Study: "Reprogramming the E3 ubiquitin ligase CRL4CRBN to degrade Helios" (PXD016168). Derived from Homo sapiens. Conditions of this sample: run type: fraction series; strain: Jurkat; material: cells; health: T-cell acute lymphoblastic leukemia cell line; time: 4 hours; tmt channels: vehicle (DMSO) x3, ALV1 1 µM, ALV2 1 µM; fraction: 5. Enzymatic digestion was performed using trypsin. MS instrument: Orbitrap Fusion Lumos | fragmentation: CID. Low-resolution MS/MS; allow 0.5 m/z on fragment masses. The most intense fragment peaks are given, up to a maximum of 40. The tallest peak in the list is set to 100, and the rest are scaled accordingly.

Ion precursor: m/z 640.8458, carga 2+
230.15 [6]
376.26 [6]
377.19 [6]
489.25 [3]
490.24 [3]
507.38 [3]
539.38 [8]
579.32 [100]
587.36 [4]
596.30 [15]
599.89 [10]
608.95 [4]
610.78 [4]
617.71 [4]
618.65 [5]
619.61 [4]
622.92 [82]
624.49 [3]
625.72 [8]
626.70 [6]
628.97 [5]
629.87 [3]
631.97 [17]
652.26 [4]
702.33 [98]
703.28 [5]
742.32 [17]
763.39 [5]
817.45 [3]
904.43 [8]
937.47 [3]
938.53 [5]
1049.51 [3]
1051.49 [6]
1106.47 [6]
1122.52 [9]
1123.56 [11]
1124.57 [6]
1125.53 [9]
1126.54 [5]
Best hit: (+229.16)-FSDYPPLGR
Posterior probability: 99%
Runners-up: none in contention
Calculated monoisotopic mass: 1279.6764 Da
Mass error: +0.5 ppm
Explained intensity: 53%
Bond coverage: 6 of 8
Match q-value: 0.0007
Measured neutral mass: 1279.677 Da
What each peak is: 377.19 (b1), 539.38 (y5), 579.32 (b3), 631.97 (parent-18^2), 702.33 (y6), 703.28 (y6 iso1), 742.32 (b4), 817.45 (y7), 904.43 (y8), 1049.51 (b7), 1106.47 (b8)